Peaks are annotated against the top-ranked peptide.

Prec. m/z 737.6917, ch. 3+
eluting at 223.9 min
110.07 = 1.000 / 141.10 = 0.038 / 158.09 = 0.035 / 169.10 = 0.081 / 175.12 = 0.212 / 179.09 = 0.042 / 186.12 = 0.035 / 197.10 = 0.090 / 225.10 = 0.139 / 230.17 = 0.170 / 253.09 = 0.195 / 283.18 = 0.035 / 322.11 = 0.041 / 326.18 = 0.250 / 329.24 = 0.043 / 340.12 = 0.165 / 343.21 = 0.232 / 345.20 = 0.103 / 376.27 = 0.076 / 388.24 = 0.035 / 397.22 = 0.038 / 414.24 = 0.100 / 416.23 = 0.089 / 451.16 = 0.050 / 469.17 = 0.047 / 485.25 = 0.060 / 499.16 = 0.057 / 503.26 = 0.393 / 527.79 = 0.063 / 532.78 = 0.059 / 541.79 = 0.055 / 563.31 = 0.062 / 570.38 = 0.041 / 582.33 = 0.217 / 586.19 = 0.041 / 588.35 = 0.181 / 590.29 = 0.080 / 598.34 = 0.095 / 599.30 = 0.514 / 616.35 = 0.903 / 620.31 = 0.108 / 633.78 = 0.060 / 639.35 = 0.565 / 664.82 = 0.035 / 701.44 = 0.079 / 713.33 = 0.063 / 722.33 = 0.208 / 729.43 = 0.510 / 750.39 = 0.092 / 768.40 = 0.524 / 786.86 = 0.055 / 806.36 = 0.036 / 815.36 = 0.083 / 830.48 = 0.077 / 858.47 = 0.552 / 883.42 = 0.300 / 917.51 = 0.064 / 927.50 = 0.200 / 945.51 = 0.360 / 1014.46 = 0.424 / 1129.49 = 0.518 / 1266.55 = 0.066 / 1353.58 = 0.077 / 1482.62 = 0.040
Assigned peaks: immonium H (110.07), internal-PA-CO (141.10), y1-NH3 (158.09), internal-PA (169.10), y1 (175.12), internal-SH-CO (197.10), internal-SH (225.10), tag ion (230.17), internal-HD (253.09), internal-SHD-H2O (322.11), y3-NH3 (326.18), internal-SHD (340.12), y3 (343.21), b1 (345.20), a2 (388.24), y4-NH3 (397.22), y4 (414.24), b2 (416.23), internal-ESHD (469.17), b3-H2O (485.25), internal-HDMD (499.16), b3 (503.26), b8-H2O 2+ (532.78), b8 2+ (541.79), y6 (582.33), a4 (588.35), b9-H2O 2+ (590.29), b4-H2O (598.34), b9 2+ (599.30), b4 (616.35), y12 2+ (633.78), y7 (639.35), b10 2+ (664.82), a5 (701.44), b11-H2O 2+ (713.33), b11 2+ (722.33), b5 (729.43), y8-H2O (750.39), y8 (768.40), b12 2+ (786.86), b13-H2O 2+ (806.36), b13 2+ (815.36), a6 (830.48), b6 (858.47), y9 (883.42), a7 (917.51), b7-H2O (927.50), b7 (945.51), y10 (1014.46), y11 (1129.49), y12 (1266.55), y13 (1353.58), y14 (1482.62)
Rank 1: [+229.1629]-DASLIESHDMDEGPAAPAR
Estimated probability: 0.99
Calculated monoisotopic mass: 2210.0477 Da; Precursor error: +2.5 ppm; Bond coverage: 16 of 18; Source protein: Intraflagellar transport protein 46 (IFT46, A2T2X4); Position in protein: 56-74; Taxon: Chlamydomonas reinhardtii; Precursor neutral mass: 2210.053 Da

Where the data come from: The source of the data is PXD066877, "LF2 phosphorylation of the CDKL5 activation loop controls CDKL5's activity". Sample: Chlamydomonas reinhardtii. Recorded for this sample: method: TMT 6-plex, Q Exactive Plus. Proteins were subjected to digestion with trypsin. Dissociation method: HCD.